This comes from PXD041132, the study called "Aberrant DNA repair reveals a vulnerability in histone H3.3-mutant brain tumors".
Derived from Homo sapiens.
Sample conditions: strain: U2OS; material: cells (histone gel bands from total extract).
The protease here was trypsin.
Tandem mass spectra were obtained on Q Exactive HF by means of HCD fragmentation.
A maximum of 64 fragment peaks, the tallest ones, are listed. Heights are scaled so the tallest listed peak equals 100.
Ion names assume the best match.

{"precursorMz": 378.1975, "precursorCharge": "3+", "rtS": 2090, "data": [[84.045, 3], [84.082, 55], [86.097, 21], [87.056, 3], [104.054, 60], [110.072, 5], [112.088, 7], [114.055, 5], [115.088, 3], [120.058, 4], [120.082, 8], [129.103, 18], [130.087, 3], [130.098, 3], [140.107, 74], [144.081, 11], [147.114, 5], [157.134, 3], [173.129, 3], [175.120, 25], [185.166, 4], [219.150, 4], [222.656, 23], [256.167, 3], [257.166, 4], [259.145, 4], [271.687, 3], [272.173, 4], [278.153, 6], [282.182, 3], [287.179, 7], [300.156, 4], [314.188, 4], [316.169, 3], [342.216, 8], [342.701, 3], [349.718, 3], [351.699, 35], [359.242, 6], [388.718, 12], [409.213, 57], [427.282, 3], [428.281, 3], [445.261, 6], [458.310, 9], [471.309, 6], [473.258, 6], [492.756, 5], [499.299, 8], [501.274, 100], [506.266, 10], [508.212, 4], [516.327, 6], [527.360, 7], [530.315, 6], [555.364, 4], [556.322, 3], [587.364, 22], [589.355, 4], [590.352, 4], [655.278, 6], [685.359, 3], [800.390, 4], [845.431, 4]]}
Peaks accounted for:
84.05  immonium E-H2O
86.10  immonium L/I
104.05  immonium M
112.09  immonium R-NH3
175.12  y(1)
222.66  y(3)++
287.18  y(4)++
300.16  int. K(+56.03)D
316.17  b(2)
351.70  y(5)++
409.21  y(6)++
427.28  y(3)-NH3
492.76  y(7)-NH3++
501.27  y(7)++
556.32  y(4)-NH3
685.36  y(5)-NH3
800.39  y(6)-NH3
Candidate: MK(+56.03)DEELRR, probability 0.90
PTMs: propionylation on K2 | Calculated monoisotopic mass: 1131.5706 Da | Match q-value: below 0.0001 | Protein: Septin-5 (SEPTIN5, Q99719) | Residues: 347-354 | Species: Homo sapiens | Residues whose order the peaks leave open: L6-R7